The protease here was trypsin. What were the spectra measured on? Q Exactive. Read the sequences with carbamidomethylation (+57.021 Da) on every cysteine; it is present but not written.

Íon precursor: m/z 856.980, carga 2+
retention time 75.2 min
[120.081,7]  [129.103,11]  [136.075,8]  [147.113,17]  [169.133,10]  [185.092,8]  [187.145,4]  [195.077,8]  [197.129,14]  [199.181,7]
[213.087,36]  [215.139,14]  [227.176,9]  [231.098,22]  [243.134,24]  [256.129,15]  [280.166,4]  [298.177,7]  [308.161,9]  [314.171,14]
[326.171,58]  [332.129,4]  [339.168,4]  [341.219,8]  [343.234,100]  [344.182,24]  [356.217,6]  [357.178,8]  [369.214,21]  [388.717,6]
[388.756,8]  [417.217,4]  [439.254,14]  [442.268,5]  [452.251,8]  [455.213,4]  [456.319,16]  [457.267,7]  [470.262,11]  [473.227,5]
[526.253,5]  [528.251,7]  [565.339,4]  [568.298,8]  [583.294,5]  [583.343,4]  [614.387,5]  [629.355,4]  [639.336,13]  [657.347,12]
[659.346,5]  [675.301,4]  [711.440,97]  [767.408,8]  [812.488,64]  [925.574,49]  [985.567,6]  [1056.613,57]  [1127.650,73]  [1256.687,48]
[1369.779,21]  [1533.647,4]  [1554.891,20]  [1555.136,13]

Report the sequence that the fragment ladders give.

The precursor's neutral mass is 1711.945 Da, given m/z 856.980 and charge 2+.

y series | from C-terminus | start H2O + H+ (19.018):
y1 147.113: +128.095 = K
y3 343.234: +196.121 = a gap consistent with P + V
y4 456.319: +113.085 = L/I
y6 614.387: +158.068 = a gap consistent with A + S, or G + T
y7 711.440: +97.053 = P
y8 812.488: +101.048 = T
y9 925.574: +113.086 = L/I
y10 1056.613: +131.039 = M
y11 1127.650: +71.037 = A
y12 1256.687: +129.037 = E
y13 1369.779: +113.092 = L/I
Last y ion to whole peptide (MH+): 343.17 = residues not identified by this step

Stepping through the b ions from the N-terminus, beginning from a proton (1.007):
b2 231.098: +230.091 = a gap consistent with E + T, or M + V
b3 344.182: +113.084 = L/I
b4 457.267: +113.085 = L/I
b6 657.347: +200.080 = a gap consistent with A + E

Partial sequence: {230.091}LLEAMLTP{158.068}L{196.121}K. Leu and Ile weigh the same, so both are written L.

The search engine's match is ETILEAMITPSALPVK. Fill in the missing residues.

230.091 = ET (calculated 230.090)
158.068 = SA (calculated 158.069)
196.121 = PV (calculated 196.121)
The peptide's calculated mass is 1711.943 Da.

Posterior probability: 99%
Peak assignments: 129.103 [y1-H2O], 147.113 [y1], 169.133 [internal PV-CO], 185.092 [internal PS], 187.145 [internal TI-CO], 197.129 [internal PV], 199.181 [internal IL-CO], 213.087 [b2-H2O], 215.139 [internal TI], 227.176 [internal IL], 231.098 [b2], 243.134 [internal LE], 256.129 [internal PSA], 314.171 [internal LEA], 326.171 [b3-H2O], 332.129 [internal EAM], 343.234 [y3], 344.182 [b3], 356.217 [internal ILE], 357.178 [internal TPSA], 369.214 [internal PSAL], 417.217 [internal AMIT], 439.254 [b4-H2O], 456.319 [y4], 457.267 [b4], 565.339 [internal PSALPV], 568.298 [b5-H2O], 614.387 [y6], 629.355 [a6], 639.336 [b6-H2O], 657.347 [b6], 711.440 [y7], 812.488 [y8], 925.574 [y9], 1056.613 [y10], 1127.650 [y11], 1256.687 [y12], 1369.779 [y13]